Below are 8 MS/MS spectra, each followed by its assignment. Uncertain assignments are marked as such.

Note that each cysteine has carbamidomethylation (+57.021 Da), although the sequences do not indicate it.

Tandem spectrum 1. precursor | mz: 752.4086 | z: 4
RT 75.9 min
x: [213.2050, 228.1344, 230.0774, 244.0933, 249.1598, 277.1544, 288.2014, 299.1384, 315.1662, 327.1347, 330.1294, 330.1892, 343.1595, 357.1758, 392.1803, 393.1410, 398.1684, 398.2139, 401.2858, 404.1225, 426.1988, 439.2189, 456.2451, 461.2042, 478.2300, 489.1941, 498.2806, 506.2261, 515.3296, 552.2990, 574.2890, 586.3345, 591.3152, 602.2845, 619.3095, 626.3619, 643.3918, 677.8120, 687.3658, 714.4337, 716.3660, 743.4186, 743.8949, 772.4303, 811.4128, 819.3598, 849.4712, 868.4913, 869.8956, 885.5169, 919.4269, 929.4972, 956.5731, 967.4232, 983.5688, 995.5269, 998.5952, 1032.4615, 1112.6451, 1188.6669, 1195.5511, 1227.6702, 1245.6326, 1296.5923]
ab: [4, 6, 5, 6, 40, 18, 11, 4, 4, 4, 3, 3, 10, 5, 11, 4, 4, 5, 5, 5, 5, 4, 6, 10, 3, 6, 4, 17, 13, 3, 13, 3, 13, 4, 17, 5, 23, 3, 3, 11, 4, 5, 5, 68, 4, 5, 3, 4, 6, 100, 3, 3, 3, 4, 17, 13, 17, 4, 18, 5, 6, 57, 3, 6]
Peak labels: y2 +IR 288.2014, y3 +L 401.2858, y4 +N 515.3296, y5 +Q 643.3918, y6 +E 772.4303, y7 +L 885.5169, y8 +L 998.5952, y9 +N 1112.6451, y10 +D 1227.6702, y5-NH3 626.3619, y7-NH3 868.4913, y11-NH3 2+ 687.3658, b13-H2O 2+ 743.4186, b13-NH3 2+ 743.8949, internal-NL 228.1344, internal-DN 230.0774, internal-LY-CO 249.1598, internal-LY 277.1544, internal-DNL 343.1595, internal-LYD 392.1803, internal-YDN 393.1410, internal-DNLL 456.2451, internal-LYDN 506.2261
Best match: [Carbamyl]-LRDDPIISTHLAKLYDNLLEQNLIR [probable]
Molecular formula: C133H220N38O41

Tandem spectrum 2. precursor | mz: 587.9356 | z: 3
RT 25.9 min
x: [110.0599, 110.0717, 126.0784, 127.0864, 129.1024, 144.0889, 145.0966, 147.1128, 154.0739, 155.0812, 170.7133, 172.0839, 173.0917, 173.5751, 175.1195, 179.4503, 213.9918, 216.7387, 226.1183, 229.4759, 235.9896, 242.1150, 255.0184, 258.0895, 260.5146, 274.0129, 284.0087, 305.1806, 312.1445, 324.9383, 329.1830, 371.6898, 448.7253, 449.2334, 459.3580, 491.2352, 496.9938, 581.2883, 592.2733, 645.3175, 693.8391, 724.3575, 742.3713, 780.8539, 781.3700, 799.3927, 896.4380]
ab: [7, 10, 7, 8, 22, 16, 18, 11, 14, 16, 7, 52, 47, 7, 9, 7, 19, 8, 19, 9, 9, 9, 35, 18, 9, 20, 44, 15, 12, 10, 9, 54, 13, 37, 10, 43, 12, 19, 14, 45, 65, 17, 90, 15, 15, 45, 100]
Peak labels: y1 +K 147.1128, y3 +AS 305.1806, y7 645.3175, y8 +P 742.3713, y8 2+ 371.6898, y9 +G 799.3927, y10 +P 896.4380, y10 2+ 448.7253, y13 2+ +HGA 581.2883, y15 2+ +PQ 693.8391, y1-H2O 129.1024, y3-H2O 2+ 144.0889, y8-H2O 724.3575, internal-PG-CO 127.0864, internal-PG 155.0812, internal-PQ 226.1183, internal-PQHGA 491.2352, Imm-H 110.0717
Best match: [Carbamyl]-TCAPQHGAPGPGPADASK [probable]
Molecular formula: C72H112N24O26S

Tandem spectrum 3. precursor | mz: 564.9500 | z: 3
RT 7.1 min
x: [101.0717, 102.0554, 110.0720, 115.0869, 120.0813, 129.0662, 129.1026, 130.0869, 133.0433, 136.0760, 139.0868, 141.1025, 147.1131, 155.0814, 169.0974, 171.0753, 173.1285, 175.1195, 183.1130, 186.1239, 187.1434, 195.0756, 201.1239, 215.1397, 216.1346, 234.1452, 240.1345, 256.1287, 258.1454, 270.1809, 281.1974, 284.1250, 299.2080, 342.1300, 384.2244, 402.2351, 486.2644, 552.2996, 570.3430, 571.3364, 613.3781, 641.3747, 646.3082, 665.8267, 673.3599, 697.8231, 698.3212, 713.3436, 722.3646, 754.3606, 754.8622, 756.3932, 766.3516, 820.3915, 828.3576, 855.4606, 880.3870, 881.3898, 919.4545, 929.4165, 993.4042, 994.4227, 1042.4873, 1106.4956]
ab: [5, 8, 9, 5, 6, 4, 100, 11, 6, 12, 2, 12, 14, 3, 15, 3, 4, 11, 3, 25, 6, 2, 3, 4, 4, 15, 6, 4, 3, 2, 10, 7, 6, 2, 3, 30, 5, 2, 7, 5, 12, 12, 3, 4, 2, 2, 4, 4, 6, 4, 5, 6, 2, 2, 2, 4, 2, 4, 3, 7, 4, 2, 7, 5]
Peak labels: y1 +K 147.1131, y2 +S 234.1452, y4 +PA 402.2351, y6 +RD 673.3599, y7 +M[Oxidation] 820.3915, y8 +V 919.4545, y12 2+ 697.8231, y13 2+ +L 754.3606, b2 +GK 186.1239, b3 +L 299.2080, b5 2+ +TD 258.1454, b11 2+ 646.3082, y1-H2O 129.1026, y1-NH3 130.0869, y2-H2O 216.1346, y4-H2O 384.2244, y12-CH4SO 2+ 665.8267, y13-CH4SO 2+ 722.3646, b2-NH3 169.0974, b3-H2O 281.1974, b3-H2O 2+ 141.1025, internal-PAS 256.1287, internal-DPA 284.1250, Imm-C(cam) 133.0433, y13 2+ isotope 754.8622
Best match: GKLTDCVVM[Oxidation]RDPASK [secure]
Molecular formula: C69H121N21O24S2

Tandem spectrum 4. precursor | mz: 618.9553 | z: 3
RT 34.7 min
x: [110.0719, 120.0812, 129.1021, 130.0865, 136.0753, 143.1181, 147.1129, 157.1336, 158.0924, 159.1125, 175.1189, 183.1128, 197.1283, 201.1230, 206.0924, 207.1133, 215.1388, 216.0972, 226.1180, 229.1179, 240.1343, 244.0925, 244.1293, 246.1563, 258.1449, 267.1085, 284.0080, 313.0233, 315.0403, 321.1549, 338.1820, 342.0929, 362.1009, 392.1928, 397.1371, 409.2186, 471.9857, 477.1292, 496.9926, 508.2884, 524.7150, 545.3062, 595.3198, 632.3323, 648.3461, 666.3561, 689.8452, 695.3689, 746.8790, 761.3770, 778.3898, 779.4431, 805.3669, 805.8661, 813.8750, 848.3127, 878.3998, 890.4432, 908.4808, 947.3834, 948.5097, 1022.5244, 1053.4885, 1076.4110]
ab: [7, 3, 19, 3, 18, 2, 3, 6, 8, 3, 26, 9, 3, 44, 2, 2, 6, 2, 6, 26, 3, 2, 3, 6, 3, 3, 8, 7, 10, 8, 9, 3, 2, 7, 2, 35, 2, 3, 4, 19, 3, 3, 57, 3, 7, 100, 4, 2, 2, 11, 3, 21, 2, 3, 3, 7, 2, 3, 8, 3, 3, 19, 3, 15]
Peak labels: y1 +R 175.1189, y2 +Y 338.1820, y3 +A 409.2186, y4 +V 508.2884, y5 +S 595.3198, y6 +A 666.3561, y7 +I 779.4431, y8 +E 908.4808, y9 +N 1022.5244, y14 2+ 813.8750, y15 2+ +E 878.3998, b2 +VE 229.1179, b8 947.3834, b9 +E 1076.4110, y1-NH3 158.0924, y2-NH3 321.1549, y3-NH3 392.1928, y6-H2O 648.3461, y12-H2O 2+ 689.8452, y14-NH3 2+ 805.3669, a2 201.1230, internal-NE-CO 216.0972, internal-ASV-H2O 240.1343, internal-NE 244.0925, internal-DK 244.1293, internal-ASV 258.1449, internal-DDM 362.1009, internal-DDMD 477.1292, Imm-Y 136.0753, y14-NH3 2+ isotope 805.8661
Best match: VEDDMDKNEIASVAYR [secure]
Molecular formula: C77H123N21O30S

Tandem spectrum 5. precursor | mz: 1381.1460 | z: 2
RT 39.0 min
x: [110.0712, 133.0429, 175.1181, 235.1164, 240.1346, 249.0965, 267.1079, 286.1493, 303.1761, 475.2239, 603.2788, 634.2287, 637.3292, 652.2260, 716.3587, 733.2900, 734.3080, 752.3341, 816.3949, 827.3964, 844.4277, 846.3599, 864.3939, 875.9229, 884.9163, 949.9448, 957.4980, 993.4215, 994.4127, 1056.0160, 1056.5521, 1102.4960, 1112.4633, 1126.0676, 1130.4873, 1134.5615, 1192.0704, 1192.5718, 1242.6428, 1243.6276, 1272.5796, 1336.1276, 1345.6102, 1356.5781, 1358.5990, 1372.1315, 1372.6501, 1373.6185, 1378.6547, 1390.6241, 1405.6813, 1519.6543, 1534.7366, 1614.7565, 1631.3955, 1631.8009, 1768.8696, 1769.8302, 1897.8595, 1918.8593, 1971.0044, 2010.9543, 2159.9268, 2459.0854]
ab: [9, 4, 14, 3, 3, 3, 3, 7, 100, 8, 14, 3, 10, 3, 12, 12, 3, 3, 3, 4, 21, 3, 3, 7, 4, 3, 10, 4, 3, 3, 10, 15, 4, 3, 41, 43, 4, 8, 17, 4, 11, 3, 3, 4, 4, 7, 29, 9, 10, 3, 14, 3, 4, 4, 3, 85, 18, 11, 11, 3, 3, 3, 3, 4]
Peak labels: y1 +R 175.1181, y2 +Q 303.1761, y4 +GD 475.2239, y5 +Q 603.2788, y6 +L 716.3587, y7 +Q 844.4277, y8 +I 957.4980, y9 +V 1056.5521, y11 +GE 1242.6428, y12 +Y 1405.6813, y13 +E 1534.7366, y14 +P 1631.8009, y14 2+ 816.3949, y15 +H 1768.8696, y15 2+ 884.9163, y16 +E 1897.8595, y17 +I 2010.9543, y20 2+ +GTV 1134.5615, y21 2+ +N[Deamidated] 1192.0704, b6 652.2260, b8 +VI 864.3939, b9 +E 993.4215, b10 +H 1130.4873, b12 +PE 1356.5781, b13 +Y 1519.6543, b22 2459.0854, y2-NH3 286.1493, y7-NH3 827.3964, y14-NH3 1614.7565, y15-H2O 2+ 875.9229, y20-NH3 2+ 1126.0676, b6-H2O 634.2287, b7-H2O 733.2900, b8-H2O 846.3599, b10-H2O 1112.4633, a10 1102.4960, p-H2O 2+ 1372.1315, p-NH3 2+ 1372.6501, internal-HP 235.1164, internal-EH-H2O 249.0965, internal-EH 267.1079, Imm-H 110.0712, Imm-C(cam) 133.0429, y21 2+ isotope 1192.5718
Best match: FACN[Deamidated]GTVIEHPEYGEVIQLQGDQR [secure]
Molecular formula: C119H181N33O41S

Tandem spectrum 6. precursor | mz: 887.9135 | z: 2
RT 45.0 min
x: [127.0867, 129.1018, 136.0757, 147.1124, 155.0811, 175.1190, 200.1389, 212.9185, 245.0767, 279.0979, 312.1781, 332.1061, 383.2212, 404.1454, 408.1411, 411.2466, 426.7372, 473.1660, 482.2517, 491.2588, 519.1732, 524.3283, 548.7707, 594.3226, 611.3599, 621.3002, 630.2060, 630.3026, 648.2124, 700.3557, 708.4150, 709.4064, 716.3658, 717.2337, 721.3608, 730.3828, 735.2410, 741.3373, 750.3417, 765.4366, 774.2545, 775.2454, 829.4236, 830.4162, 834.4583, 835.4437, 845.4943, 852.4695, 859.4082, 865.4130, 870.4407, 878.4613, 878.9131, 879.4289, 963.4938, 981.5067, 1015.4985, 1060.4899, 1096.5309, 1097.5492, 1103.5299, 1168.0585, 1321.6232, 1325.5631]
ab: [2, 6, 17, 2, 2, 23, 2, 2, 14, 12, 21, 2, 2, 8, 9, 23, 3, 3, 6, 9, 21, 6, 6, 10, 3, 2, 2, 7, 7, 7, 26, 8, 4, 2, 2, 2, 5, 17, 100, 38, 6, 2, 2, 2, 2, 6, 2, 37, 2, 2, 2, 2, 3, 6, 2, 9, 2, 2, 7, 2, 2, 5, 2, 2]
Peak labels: y1 +R 175.1190, y2 +H 312.1781, y3 +V 411.2466, y4 +I 524.3283, y5 +S 611.3599, y6 +P 708.4150, y7 +G 765.4366, y7 2+ 383.2212, y8 +S 852.4695, y8 2+ 426.7372, y9 +E 981.5067, y9 2+ 491.2588, y10 +D 1096.5309, y10 2+ 548.7707, y11 2+ +Y 630.3026, y8-H2O 834.4583, y8-NH3 835.4437, y9-H2O 963.4938, y9-H2O 2+ 482.2517, y11-H2O 2+ 621.3002, y13-NH3 2+ 750.3417, p-H2O 2+ 878.9131, internal-GP-CO 127.0867, internal-GP 155.0811, internal-DE 245.0767, internal-YD 279.0979, internal-DES 332.1061, internal-EYD 408.1411, Imm-Y 136.0757
Best match: [Carbamyl]-SKQEYDESGPSIVHR [probable]
Molecular formula: C74H115N23O28

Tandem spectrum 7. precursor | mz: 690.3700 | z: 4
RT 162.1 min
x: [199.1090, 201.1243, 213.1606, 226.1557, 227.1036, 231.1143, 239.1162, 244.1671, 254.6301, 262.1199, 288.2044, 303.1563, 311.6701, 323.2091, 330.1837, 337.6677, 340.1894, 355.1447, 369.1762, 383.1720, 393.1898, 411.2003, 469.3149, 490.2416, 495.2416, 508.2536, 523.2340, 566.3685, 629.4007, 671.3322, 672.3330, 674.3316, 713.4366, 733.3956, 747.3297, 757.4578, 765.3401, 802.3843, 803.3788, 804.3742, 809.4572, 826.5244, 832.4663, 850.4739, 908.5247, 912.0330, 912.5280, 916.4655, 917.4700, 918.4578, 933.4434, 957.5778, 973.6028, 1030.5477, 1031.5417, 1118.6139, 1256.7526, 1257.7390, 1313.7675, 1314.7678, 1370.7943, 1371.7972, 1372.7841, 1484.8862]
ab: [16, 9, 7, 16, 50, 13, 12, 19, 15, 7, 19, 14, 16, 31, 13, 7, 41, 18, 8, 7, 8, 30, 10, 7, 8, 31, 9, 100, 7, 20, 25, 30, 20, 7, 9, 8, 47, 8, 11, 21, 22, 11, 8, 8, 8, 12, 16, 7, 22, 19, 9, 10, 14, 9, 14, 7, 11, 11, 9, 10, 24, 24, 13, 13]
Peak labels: y2 +PK 244.1671, y4 +PK 469.3149, y5 +P 566.3685, y6 +F 713.4366, y7 +L 826.5244, y8 +F 973.6028, y11 +PSV 1256.7526, y12 +G 1313.7675, y13 +G 1370.7943, y17 2+ 912.0330, b3 +PPC 355.1447, y2-H2O 226.1557, internal-PPK 323.2091, internal-PEL 340.1894, y17 2+ isotope 912.5280, y12 isotope 1314.7678, y13 isotope 1371.7972
Best match: PPCPRCPAPELLGGPSVFLFPPKPK [probable]
Molecular formula: C129H200N32O31S2

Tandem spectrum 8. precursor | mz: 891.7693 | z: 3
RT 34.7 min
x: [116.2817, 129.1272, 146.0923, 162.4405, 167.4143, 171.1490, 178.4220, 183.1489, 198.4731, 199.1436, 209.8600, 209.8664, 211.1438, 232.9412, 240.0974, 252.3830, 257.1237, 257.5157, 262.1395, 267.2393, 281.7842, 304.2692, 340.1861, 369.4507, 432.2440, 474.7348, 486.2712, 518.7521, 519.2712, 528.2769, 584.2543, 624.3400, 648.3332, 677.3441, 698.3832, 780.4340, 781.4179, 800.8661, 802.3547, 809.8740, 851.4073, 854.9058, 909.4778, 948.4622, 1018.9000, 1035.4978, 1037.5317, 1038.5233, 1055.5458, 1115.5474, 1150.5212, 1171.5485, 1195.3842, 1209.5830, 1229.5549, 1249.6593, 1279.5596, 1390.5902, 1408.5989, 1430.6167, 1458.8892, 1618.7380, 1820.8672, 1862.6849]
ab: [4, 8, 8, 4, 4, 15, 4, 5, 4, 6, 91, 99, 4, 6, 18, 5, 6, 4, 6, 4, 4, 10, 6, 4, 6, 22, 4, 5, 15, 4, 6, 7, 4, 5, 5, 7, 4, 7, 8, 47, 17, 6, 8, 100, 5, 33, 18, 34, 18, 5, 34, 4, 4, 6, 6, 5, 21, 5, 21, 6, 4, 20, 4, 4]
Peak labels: y2 +DK 262.1395, y4 +GL 432.2440, y7 +SSA 677.3441, y9 +SS 851.4073, y10 +P 948.4622, y10 2+ 474.7348, y11 +S 1035.4978, y12 +D 1150.5212, y13 +E 1279.5596, y14 +E 1408.5989, y16 +PL 1618.7380, y16 2+ 809.8740, y14-H2O 1390.5902, y16-H2O 2+ 800.8661, internal-EPL 340.1861, internal-PLEED 584.2543
Best match: GSVGAVVVKQEPLEEDSPSSSSAGLDK as its M+1 isotope [uncertain]; or GSVGAVVVKQ[Deamidated]EPLEEDSPSSSSAGLDK [uncertain]
Deamidation and a 13C precursor both add about 1 Da.

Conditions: Sample source (organism): Homo sapiens. The data were collected using HCD fragmentation.